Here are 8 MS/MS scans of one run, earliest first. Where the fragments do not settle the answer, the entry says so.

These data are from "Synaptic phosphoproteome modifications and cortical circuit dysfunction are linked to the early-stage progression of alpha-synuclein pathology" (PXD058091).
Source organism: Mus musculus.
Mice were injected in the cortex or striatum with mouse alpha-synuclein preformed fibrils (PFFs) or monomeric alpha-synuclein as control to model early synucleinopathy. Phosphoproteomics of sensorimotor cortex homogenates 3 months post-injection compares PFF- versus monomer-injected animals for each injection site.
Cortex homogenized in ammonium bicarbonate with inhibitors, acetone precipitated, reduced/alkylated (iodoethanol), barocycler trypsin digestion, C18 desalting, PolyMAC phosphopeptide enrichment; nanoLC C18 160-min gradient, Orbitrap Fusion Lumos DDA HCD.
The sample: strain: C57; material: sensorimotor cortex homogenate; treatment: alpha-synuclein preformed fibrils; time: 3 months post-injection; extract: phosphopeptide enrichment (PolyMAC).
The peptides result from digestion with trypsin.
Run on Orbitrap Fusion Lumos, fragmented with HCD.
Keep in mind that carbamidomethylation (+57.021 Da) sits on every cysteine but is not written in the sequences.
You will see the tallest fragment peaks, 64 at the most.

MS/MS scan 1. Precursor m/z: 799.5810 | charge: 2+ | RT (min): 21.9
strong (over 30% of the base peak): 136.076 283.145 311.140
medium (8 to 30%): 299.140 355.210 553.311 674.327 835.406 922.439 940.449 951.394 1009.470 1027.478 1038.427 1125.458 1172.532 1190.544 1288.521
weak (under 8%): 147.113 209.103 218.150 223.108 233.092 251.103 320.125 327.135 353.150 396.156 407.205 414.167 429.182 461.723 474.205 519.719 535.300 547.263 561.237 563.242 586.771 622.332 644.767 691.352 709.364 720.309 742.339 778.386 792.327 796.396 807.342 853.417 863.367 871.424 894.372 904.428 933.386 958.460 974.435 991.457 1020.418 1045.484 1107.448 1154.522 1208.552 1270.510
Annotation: none
Putative peptide: unknown
Observed mass: 1597.147 Da

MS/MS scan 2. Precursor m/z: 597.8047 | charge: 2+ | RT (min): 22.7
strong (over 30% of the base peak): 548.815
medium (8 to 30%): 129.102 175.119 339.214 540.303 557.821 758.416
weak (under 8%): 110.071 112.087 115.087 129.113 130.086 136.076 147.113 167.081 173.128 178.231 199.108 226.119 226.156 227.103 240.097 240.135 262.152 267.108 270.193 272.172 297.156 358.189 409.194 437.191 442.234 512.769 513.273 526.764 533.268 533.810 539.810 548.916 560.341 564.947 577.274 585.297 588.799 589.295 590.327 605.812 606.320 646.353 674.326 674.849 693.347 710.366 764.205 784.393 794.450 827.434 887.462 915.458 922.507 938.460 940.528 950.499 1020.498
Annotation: 175.119 y1, 590.327 y5, 758.416 y7, 270.193 b2, 437.191 b3, 827.434 y8-98, 940.528 y9-98, 339.214 b3-98, 794.450 b8-98, 922.507 b9-98, 129.113 a1, 409.194 a3, 548.815 parent-98^2+, 588.799 parent-18^2+, 589.295 parent-17^2+, 112.087 imm R-17
Putative peptide: RIS(+79.97)PASSLQR [85%]
PTMs: phosphorylation on S3; Observed mass: 1193.595 Da

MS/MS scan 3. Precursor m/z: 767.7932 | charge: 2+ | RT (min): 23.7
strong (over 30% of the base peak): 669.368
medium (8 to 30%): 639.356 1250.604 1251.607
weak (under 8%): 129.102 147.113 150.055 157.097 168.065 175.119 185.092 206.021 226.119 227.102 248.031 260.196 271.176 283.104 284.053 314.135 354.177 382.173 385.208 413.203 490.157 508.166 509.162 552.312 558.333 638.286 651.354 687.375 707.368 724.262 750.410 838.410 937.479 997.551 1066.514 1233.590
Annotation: none
Putative peptide: unassigned
Observed mass: 1533.572 Da

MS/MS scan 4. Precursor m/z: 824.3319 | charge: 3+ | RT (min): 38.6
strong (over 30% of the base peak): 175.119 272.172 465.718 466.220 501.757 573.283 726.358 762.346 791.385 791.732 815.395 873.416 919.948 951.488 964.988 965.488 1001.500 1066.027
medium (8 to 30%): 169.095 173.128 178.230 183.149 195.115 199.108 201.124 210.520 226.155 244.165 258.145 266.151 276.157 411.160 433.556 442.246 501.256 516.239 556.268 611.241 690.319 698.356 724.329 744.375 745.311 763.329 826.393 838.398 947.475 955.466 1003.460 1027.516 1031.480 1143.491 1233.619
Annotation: none
Putative peptide: none found
Observed mass: 2469.974 Da

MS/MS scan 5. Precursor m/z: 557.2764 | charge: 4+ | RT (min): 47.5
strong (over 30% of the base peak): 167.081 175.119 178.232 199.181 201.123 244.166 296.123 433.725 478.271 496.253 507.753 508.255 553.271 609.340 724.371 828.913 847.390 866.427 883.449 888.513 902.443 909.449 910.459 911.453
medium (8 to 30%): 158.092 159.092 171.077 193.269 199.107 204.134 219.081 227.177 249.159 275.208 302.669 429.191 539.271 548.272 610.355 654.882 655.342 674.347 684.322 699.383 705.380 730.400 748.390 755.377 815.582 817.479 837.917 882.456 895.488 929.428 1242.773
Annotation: none
Putative peptide: no peptide assigned
Observed mass: 2225.076 Da

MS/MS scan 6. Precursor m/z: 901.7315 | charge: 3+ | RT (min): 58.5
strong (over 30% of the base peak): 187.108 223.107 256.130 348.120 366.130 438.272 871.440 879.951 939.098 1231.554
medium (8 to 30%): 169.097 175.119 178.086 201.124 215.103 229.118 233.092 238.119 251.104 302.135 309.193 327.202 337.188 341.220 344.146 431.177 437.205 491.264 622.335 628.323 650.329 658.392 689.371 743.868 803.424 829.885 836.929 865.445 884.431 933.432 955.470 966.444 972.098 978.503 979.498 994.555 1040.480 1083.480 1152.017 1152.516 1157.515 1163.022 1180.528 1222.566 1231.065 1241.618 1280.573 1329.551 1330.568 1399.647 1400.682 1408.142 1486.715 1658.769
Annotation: none
Putative peptide: unassigned
Observed mass: 2702.173 Da

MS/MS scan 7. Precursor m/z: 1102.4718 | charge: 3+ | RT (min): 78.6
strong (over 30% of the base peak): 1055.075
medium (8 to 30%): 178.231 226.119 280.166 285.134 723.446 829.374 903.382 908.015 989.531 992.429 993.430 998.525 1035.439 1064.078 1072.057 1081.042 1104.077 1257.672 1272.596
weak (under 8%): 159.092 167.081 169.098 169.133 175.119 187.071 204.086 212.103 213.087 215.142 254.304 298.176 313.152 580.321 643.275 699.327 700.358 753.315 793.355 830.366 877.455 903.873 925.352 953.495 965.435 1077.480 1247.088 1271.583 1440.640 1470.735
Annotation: none
Putative peptide: unidentified
Observed mass: 3304.394 Da

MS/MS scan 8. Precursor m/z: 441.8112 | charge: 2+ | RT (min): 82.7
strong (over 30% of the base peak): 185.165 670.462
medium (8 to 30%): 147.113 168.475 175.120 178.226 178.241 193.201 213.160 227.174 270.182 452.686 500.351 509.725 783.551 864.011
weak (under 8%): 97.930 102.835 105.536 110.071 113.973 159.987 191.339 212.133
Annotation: 175.120 y1, 500.351 y4, 670.462 y6, 783.551 y7, 213.160 b2, 270.182 b3, 185.165 a2, 227.174 int. LL
Putative peptide: VLGLVLLR [90%]
PTMs: none; Observed mass: 881.608 Da